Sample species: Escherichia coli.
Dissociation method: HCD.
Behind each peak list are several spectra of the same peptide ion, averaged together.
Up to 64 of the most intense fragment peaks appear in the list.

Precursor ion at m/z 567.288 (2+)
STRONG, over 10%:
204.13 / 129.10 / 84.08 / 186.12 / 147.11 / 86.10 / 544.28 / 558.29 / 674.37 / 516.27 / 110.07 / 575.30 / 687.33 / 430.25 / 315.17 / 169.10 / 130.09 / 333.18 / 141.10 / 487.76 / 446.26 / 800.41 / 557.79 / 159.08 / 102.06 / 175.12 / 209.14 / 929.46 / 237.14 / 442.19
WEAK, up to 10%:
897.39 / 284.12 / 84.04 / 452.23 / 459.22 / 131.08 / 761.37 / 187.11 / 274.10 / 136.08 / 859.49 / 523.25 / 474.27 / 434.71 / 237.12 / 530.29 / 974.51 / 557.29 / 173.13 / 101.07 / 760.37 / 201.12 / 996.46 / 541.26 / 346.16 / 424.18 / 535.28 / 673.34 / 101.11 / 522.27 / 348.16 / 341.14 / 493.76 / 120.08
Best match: TGDK[Carboxymethyl]VELEGK 0.99
Modifications: carboxymethylation on K4 | Calculated monoisotopic mass: 1132.5612 Da | Backbone bonds with an ion: 8 of 9 | From protein: Integration host factor subunit beta (ihfB, P0A6Y1) | Organism: Escherichia coli | Residues the ladder does not order: T1-G2
Ion assignments:
mz,ion
147.11,y1
204.13,y2
333.18,y3
446.26,y4
575.30,y5
674.37,y6
159.08,b2
274.10,b3
129.10,y1-H2O
130.09,y1-NH3
186.12,y2-H2O
187.11,y2-NH3
315.17,y3-H2O
557.29,y5-H2O
442.19,b4-H2O
541.26,b5-H2O
131.08,a2
84.04,E-H2O immonium
84.08,K-NH3 immonium
86.10,L/I immonium
101.11,K immonium
102.06,E immonium